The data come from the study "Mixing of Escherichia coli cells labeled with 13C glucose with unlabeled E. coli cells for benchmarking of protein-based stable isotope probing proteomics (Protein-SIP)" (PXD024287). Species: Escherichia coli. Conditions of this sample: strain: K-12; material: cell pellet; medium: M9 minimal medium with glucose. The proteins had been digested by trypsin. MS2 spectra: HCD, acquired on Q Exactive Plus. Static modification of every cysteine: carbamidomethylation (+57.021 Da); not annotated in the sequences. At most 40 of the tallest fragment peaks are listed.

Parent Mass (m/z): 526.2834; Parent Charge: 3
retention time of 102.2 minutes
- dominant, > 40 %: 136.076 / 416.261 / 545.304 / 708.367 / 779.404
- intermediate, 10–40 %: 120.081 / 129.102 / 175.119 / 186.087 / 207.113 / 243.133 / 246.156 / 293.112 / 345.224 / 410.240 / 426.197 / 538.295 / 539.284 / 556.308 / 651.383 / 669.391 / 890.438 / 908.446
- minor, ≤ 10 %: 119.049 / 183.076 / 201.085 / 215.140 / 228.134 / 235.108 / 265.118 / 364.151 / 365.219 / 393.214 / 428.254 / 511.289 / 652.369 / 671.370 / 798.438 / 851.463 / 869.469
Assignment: QSLGGLIEAYEAVAR
Match confidence: 99%
Mods: none
Elemental formula: C69H113N19O23
Calculated mass: 1575.8257 Da
Backbone bonds with an ion: 9 of 14
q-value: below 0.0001
Species: Escherichia coli
Measured neutral mass: 1575.828 Da
Residues the ladder does not order: Q1-L6
Marked peaks: 175.12 -> y1 +R, 246.16 -> y2 +A, 345.22 -> y3 +V, 416.26 -> y4 +A, 545.30 -> y5 +E, 708.37 -> y6 +Y, 779.40 -> y7 +A, 908.45 -> y8 +E, 556.31 -> b6, 669.39 -> b7 +I, 798.44 -> b8 +E, 869.47 -> b9 +A, 890.44 -> y8-H2O, 426.20 -> b5-NH3, 538.30 -> b6-H2O, 539.28 -> b6-NH3, 651.38 -> b7-H2O, 652.37 -> b7-NH3, 851.46 -> b9-H2O, 183.08 -> int EA-H2O, 201.09 -> int EA, 207.11 -> int AY-CO, 215.14 -> int IE-CO, 228.13 -> int LGG, 235.11 -> int AY, 243.13 -> int IE, 265.12 -> int YE-CO, 293.11 -> int YE, 364.15 -> int EAY, 136.08 -> Imm-Y